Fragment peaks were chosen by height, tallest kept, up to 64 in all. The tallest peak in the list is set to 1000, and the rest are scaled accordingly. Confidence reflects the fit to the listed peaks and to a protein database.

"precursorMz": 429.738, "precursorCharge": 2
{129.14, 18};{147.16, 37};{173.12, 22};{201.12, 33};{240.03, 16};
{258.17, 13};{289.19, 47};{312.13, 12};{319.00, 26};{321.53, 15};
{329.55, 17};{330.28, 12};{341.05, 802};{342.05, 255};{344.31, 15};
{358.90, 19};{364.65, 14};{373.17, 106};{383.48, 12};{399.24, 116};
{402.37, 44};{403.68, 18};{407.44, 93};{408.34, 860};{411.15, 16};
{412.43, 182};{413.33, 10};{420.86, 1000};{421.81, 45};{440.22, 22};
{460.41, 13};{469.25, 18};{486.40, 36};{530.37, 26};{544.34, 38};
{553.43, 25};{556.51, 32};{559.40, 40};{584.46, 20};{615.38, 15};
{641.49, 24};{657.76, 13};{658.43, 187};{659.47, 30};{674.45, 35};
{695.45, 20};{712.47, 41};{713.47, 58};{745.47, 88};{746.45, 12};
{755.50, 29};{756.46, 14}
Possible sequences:
1. LSNK(carb)PEK: 90%
Modified residues: carbamylation on K4
Calculated monoisotopic mass: 857.4607 Da
Taxon: Bacillus subtilis
Neutral mass: 857.461 Da
Labelled peaks: y1 +K (147.16), y3 +PE (373.17), y4 +K(carb) (544.34), y5 +N (658.43), y6 +S (745.47), b2 +LS (201.12), b4 +NK(carb) (486.40), b6 +PE (712.47), a2 (173.12), precursor-H2O++ (420.86), y5 M+1 (659.47), y6 M+1 (746.45)

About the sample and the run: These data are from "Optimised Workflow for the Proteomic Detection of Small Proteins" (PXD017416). Taxon: Bacillus subtilis subsp. subtilis str. 168. The sample: strain: 168 trp+; material: cells; extract: Lys-C digest; method: LTQ Orbitrap Elite, CID. Peptide fragmentation: CID. Fragment m/z values are accurate only to about 0.5.